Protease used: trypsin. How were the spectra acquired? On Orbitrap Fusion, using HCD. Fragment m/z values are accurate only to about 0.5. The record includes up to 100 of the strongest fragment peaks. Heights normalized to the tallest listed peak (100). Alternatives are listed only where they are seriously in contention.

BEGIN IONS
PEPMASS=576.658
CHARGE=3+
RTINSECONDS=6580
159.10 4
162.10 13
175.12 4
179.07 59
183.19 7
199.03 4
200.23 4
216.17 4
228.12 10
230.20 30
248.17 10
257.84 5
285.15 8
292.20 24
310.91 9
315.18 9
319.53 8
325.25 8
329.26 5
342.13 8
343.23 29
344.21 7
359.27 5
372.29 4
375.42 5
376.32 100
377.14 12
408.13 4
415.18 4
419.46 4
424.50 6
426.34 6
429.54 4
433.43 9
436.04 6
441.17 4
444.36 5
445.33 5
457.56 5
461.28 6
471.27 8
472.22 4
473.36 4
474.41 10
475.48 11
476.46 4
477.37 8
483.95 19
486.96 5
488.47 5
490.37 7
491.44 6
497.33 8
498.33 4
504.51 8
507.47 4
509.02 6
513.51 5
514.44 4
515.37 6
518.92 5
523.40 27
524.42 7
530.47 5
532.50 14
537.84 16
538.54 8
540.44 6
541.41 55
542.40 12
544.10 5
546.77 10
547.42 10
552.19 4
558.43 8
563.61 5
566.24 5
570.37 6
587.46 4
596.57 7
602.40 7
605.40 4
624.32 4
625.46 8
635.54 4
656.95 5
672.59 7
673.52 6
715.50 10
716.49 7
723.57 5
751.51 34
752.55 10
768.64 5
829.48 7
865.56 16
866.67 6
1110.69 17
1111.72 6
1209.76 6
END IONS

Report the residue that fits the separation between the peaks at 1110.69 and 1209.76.
The spacing comes out at 99.07. That corresponds to valine (V), residue mass 99.07.

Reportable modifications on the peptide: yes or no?
Yes, specifically a TMT 6/10/11-plex tag on the N-terminus and carbamidomethylation on C14.

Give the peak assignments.
179.07 [y1]; 292.20 [y2]; 315.18 [a1]; 343.23 [b1]; 376.32 [b5^2]; 433.43 [b6^2]; 483.95 [b7^2]; 523.40 [b3-H2O]; 524.42 [b3-H2O M+1]; 541.41 [b3]; 542.40 [b3 M+1]; 546.77 [b9-H2O^2]; 605.40 [b10^2]; 751.51 [b5]; 752.55 [b5 M+1]; 865.56 [b6]; 866.67 [b6 M+1]; 1110.69 [b9]; 1111.72 [b9 M+1]; 1209.76 [b10]

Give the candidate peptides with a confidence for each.
(+229.16)-IPTPLNTSGVQVIC(+57.02), high, 99%

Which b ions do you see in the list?
b1, b3, b5, b6, b7, b9 and b10.

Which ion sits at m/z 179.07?
m/z 179.07 corresponds to y1, i.e. the last residue (C), charge 1+.

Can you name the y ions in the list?
y1 and y2.

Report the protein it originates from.
AP-2 complex subunit mu (AP2M1, Q96CW1), residues 324 to 337.